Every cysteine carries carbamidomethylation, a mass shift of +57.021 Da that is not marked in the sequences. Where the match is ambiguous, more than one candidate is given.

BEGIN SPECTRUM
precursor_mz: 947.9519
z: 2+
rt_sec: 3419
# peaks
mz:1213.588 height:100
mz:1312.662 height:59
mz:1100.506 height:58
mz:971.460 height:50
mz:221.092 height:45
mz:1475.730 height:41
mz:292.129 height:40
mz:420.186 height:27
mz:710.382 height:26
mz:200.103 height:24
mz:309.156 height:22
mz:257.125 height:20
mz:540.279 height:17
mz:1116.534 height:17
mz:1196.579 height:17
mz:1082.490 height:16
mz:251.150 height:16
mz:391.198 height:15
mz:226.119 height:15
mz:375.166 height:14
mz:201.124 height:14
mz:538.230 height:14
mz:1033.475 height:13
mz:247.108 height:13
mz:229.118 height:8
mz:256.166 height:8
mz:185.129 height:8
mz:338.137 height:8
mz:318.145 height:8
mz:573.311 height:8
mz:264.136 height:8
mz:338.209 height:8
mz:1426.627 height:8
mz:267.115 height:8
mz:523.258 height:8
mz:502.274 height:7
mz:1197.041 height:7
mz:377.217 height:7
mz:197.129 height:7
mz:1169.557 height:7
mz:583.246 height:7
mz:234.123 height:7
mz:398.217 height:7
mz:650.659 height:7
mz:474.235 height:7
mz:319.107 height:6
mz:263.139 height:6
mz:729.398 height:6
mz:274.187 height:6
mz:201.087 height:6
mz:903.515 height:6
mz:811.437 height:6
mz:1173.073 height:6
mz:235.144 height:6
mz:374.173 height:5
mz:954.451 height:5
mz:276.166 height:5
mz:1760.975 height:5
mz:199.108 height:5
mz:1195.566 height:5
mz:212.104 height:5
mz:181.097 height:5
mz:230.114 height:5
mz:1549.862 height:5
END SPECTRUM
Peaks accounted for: 276.166 -> y2 +TR, 377.217 -> y3 +T, 540.279 -> y4 +Y, 710.382 -> y6 +GL, 811.437 -> y7 +T, 971.460 -> y8 +C, 1100.506 -> y9 +E, 1213.588 -> y10 +L, 1312.662 -> y11 +V, 1475.730 -> y12 +Y, 221.092 -> b2 +YG, 292.129 -> b3 +A, 420.186 -> b4 +Q, 583.246 -> b5 +Y, 523.258 -> y4-NH3, 1082.490 -> y9-H2O, 1195.566 -> y10-H2O, 1196.579 -> y10-NH3, 264.136 -> a3, 200.103 -> AQ internal, 235.144 -> YV-CO internal, 257.125 -> GAQ internal, 263.139 -> YV internal, 319.107 -> CTG internal, 391.198 -> QYV internal
Likeliest peptide: YGAQYVLECTGLYTTR
Match confidence: 99%
Modified residues: only the fixed ones
Precursor error: -2.0 ppm
Intensity explained: 65%
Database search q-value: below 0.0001
Source protein: Glyceraldehyde-3-phosphate dehydrogenase-like protein (LMXM_34_4750, E9B703)
Protein positions: 94-109
Precursor neutral mass: 1893.889 Da
Residues the ladder does not order: Y1-G2, G11-L12, T15-R16

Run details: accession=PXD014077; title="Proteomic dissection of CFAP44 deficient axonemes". Sampled organism(s): Leishmania mexicana MHOM/GT/2001/U1103. The sample: strain: MHOM/GT/2001/U1103 Cas9 T7; material: flagellar skeletons (axonemes) of promastigotes; genotype: parental (Cas9 T7); extract: detergent- and salt-insoluble flagellar skeleton fraction. Cleavage enzyme: trypsin. Instrument and fragmentation method: Q Exactive, HCD.